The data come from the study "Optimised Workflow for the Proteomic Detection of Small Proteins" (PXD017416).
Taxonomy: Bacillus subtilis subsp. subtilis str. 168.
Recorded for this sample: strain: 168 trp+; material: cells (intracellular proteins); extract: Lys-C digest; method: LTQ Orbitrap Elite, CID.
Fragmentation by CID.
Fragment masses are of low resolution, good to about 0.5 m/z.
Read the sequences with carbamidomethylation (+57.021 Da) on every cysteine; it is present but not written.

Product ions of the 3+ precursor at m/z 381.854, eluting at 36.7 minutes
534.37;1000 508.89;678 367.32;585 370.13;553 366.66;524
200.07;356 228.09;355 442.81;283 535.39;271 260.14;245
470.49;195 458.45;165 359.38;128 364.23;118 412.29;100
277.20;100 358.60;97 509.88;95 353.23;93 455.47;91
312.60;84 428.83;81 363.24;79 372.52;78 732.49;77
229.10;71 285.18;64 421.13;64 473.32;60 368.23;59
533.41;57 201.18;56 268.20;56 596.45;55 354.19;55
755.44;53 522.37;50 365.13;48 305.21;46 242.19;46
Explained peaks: y2 = 260.14 | y6 = 732.49 | y6^2+ = 366.66 | y8^2+ = 508.89 | b3 = 412.29 | b5^2+ = 312.60 | b6 = 755.44 | b7^2+ = 442.81 | y2-18 = 242.19
First choice: (+26.02)-TFHPDMEIK
Est. probability: 0.70
Observed mass: 1142.540 Da